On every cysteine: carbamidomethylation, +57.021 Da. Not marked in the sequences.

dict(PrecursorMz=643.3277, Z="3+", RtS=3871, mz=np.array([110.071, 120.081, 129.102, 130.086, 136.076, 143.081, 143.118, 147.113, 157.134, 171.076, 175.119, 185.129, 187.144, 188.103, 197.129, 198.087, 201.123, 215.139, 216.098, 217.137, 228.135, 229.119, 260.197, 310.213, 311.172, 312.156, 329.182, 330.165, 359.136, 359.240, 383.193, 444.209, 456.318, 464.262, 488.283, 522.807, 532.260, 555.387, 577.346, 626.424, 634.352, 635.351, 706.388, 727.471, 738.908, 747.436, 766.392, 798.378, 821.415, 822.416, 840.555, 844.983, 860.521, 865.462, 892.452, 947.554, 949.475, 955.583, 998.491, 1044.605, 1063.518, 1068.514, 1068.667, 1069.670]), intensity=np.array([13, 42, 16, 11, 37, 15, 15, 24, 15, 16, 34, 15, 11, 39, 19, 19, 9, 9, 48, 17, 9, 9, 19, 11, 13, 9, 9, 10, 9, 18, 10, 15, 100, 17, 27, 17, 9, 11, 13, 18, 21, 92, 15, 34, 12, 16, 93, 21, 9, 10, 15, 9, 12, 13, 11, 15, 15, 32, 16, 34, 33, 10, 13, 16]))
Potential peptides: {"LAAAHIEN(+0.98)AGNVMFEALR": "99%"}
Elemental formula: C84H134N24O26S
Protein match: FCD domain-containing protein (GQ588_01130, A0A857DFT6)
Protein positions: 202-219
Protein's organism: Dehalobacter restrictus
Residues the ladder does not order: L1-A2, A3-H5, A16-L17
Fragment annotation: 110.071 is Imm-H, 120.081 is Imm-F, 157.134 is a2, 175.119 is y1, 185.129 is b2, 359.240 is y3, 464.262 is b5, 488.283 is y4, 532.260 is b11++, 577.346 is b6, 635.351 is y5, 706.388 is b7, 766.392 is y6, 821.415 is b8, 822.416 is b8 isotope, 865.462 is y7, 892.452 is b9, 949.475 is b10, 1063.518 is b11

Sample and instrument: Taxonomy: Dehalobacter restrictus. The protease here was trypsin. The instrument in this experiment was Orbitrap Exploris 480; ions were fragmented by HCD.